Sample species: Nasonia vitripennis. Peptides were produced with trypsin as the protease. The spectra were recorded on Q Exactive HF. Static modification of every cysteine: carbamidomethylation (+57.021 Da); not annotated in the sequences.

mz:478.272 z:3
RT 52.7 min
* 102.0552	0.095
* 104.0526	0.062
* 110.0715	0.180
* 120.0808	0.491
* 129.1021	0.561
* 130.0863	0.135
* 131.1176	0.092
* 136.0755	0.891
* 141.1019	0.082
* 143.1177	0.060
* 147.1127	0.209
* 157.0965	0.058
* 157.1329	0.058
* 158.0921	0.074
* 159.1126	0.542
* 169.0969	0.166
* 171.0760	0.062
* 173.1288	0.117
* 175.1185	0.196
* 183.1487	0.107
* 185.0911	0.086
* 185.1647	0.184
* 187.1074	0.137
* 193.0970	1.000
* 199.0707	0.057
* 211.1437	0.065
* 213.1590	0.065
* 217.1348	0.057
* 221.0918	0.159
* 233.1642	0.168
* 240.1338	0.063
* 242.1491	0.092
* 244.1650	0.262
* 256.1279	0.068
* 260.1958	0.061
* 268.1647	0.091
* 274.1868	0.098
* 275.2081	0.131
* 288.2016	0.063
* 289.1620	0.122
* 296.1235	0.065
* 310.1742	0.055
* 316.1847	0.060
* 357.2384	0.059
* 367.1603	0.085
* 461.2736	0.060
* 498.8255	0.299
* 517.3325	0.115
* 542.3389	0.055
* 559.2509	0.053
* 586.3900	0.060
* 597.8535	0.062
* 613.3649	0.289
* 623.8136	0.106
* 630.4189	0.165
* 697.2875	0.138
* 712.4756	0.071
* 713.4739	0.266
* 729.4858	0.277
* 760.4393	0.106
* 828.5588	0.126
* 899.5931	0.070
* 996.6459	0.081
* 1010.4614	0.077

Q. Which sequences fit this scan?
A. GYESPAVVILEKK (confidence 99%)

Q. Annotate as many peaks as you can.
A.
immonium E	102.0552
y1-H2O	129.1021
y1-NH3	130.0863
immonium Y	136.0755
y1	147.1127
a2	193.0970
b2	221.0918
internal-SPA	256.1279
internal-PAV	268.1647
y2	275.2081
y9++	498.8255
y4	517.3325
y10++	542.3389
y11-H2O++	597.8535
y5	630.4189
y6	729.4858
y7	828.5588
y8	899.5931
y9	996.6459

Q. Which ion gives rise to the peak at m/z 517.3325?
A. The peak at m/z 517.3325 belongs to y4, i.e. the last 4 residues (LEKK), charge 1+.

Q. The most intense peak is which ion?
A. What appears at m/z 193.0970 is a2, namely the first 2 residues (GY), charge 1+, minus CO.

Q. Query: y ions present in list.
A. y1, y2, y4, y5, y6, y7, y8, y9 and y10.

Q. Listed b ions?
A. b2.